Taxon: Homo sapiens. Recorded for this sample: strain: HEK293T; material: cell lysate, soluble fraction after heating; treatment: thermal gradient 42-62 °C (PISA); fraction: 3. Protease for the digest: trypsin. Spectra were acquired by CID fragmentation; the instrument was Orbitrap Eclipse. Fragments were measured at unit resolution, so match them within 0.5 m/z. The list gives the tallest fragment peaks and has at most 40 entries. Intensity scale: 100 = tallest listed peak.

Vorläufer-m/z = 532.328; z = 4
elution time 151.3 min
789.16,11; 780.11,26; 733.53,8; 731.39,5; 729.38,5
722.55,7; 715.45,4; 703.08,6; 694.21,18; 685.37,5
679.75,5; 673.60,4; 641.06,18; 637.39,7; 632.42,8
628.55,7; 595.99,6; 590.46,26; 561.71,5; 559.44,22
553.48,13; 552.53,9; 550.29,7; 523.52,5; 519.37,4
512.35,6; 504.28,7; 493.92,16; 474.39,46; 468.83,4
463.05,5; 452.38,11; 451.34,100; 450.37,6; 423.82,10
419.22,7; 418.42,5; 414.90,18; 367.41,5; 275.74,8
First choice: [+304.2071]-TILTLTGVSTLGDVK[+304.2071]
Est. probability: 0.99
Elemental formula: C83[13C]14H170N18[15N]4O29
Monoisotopic mass: 2125.2855 Da
Bond coverage: 10 of 14
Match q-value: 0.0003
Fragment assignments:
789.16,11 [b13^2+]; 780.11,26 [b13-H2O^2+]; 733.53,8 [b4]; 731.39,5 [unassigned]; 729.38,5 [unassigned]
722.55,7 [unassigned]; 715.45,4 [b4-H2O]; 703.08,6 [b11^2+]; 694.21,18 [b11-H2O^2+]; 685.37,5 [unassigned]
679.75,5 [unassigned]; 673.60,4 [unassigned]; 641.06,18 [y10^2+]; 637.39,7 [unassigned]; 632.42,8 [b3]
628.55,7 [unassigned]; 595.99,6 [b9^2+]; 590.46,26 [y9^2+]; 561.71,5 [unassigned]; 559.44,22 [unassigned]
553.48,13 [unassigned]; 552.53,9 [b8^2+]; 550.29,7 [unassigned]; 523.52,5 [unassigned]; 519.37,4 [b2]
512.35,6 [y7^2+]; 504.28,7 [unassigned]; 493.92,16 [b7-H2O^2+]; 474.39,46 [b6^2+]; 468.83,4 [y6^2+]
463.05,5 [unassigned]; 452.38,11 [y1 isotope]; 451.34,100 [y1]; 450.37,6 [unassigned]; 423.82,10 [b5^2+]
419.22,7 [unassigned]; 418.42,5 [unassigned]; 414.90,18 [unassigned]; 367.41,5 [unassigned]; 275.74,8 [y2^2+]